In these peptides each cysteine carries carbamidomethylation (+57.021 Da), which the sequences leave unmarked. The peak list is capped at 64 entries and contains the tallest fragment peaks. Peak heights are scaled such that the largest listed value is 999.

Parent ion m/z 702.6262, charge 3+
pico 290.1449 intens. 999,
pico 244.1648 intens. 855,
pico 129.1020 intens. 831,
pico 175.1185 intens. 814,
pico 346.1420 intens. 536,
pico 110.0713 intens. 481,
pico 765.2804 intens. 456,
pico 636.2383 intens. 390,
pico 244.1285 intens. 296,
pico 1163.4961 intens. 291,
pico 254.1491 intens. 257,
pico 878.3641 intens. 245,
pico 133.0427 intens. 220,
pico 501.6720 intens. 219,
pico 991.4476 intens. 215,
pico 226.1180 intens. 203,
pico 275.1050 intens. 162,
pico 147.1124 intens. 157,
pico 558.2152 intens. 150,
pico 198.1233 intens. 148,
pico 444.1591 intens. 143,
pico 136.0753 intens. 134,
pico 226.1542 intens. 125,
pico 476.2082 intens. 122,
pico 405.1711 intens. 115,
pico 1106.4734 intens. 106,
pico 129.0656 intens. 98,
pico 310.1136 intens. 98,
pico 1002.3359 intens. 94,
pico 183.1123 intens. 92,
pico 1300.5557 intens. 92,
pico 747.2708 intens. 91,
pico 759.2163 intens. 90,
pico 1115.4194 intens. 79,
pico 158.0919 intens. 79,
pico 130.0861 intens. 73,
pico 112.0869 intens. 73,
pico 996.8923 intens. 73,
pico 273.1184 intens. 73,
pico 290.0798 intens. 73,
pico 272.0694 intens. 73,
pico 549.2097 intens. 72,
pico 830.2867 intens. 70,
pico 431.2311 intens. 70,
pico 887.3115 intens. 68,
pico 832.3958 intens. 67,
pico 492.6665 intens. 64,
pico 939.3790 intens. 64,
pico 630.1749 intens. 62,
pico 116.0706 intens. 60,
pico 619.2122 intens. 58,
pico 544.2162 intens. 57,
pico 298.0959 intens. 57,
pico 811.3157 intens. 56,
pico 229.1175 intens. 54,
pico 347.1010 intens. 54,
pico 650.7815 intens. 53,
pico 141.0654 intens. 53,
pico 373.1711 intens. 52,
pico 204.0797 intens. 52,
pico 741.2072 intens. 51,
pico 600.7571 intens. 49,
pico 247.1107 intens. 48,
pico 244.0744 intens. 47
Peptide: IN[Deamidated]KECCHGDLLECADDR
Confidence in the match: almost certain, 99%
Lower-ranked matches: n/a
Modifications: deamidation on N2 | Theoretical neutral mass: 2104.8612 Da | Backbone bonds with an ion: 13 of 16 | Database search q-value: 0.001 | Protein's organism: Rattus norvegicus | Measured neutral mass: 2104.857 Da | Order not shown by the fragments: K3-C6
Peak annotations: 290.1449 (y2), 175.1185 (y1), 110.0713 (immonium H), 765.2804 (y6), 636.2383 (y5), 244.1285 (internal-N[Deamidated]K), 1163.4961 (y10), 878.3641 (y7), 133.0427 (immonium C(cam)), 991.4476 (y8), 558.2152 (b9(2+)), 476.2082 (y4), 405.1711 (y3), 1106.4734 (y9), 310.1136 (internal-HGD), 1300.5557 (y11), 747.2708 (y6-H2O), 1115.4194 (b9), 158.0919 (y1-NH3), 112.0869 (immonium R-NH3), 996.8923 (y16(2+)), 273.1184 (y2-NH3), 290.0798 (internal-EC), 272.0694 (internal-EC-H2O), 549.2097 (b9-H2O(2+)), 939.3790 (y15(2+)), 619.2122 (y5-NH3), 298.0959 (internal-CH), 229.1175 (b2), 347.1010 (internal-CAD), 650.7815 (y11(2+)), 373.1711 (internal-N[Deamidated]KE)

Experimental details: The sample comes from Rattus norvegicus. The study defines the protein composition of scent marks deposited by female rats and compares it with voided urine and clitoral gland extracts to identify the tissue origin of scent proteins. Samples come from Brown Norway and Wistar Han laboratory females and from wild-caught females, and were analysed by label-free quantitative proteomics. Sample details: method: nanoLC-MS/MS, data-dependent acquisition, label-free. Cleavage enzyme: trypsin.